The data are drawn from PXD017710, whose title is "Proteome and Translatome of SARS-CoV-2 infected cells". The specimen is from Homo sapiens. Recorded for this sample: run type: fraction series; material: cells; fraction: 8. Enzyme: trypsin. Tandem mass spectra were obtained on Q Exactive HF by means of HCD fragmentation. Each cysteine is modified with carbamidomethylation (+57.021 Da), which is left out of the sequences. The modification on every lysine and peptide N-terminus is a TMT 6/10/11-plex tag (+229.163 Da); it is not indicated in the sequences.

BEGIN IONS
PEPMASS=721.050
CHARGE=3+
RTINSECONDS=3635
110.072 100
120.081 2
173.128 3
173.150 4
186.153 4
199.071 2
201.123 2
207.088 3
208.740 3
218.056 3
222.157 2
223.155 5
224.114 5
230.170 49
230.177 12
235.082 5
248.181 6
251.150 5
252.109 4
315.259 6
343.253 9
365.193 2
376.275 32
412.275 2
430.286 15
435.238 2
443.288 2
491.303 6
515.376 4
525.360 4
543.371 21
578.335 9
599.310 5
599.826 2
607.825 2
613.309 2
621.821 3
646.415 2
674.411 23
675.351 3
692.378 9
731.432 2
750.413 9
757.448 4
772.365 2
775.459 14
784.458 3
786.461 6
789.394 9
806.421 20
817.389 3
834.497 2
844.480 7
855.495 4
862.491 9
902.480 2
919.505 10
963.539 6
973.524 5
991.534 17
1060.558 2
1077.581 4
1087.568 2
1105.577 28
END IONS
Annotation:
mz,ion
376.275,y(1) +K
491.303,y(2) +D
578.335,y(3) +S
692.378,y(4) +N
806.421,y(5) +N
919.505,y(6) +L
343.253,b(1) +L
430.286,b(2) +S
543.371,b(3) +I
674.411,b(4) +M
775.459,b(5) +T
862.491,b(6) +S
991.534,b(7) +E
1105.577,b(8) +N
621.821,b(9)^2 +H
675.351,y(4)-NH3
789.394,y(5)-NH3
902.480,y(6)-NH3
412.275,b(2)-H2O
525.360,b(3)-H2O
757.448,b(5)-H2O
844.480,b(6)-H2O
973.524,b(7)-H2O
1087.568,b(8)-H2O
613.309,b(9)-NH3^2
315.259,a(1)
515.376,a(3)
646.415,a(4)
834.497,a(6)
963.539,a(7)
1077.581,a(8)
173.128,int. SI-CO
201.123,int. SI
223.155,int. HL-CO
224.114,int. NH-CO
251.150,int. HL
252.109,int. NH
365.193,int. NHL
110.072,immonium H
230.170,tag ion
Top hit: LSIMTSENHLNNSDK
Confidence: very strong, 99%
Matched intensity: 84% | Residues the ladder does not order: none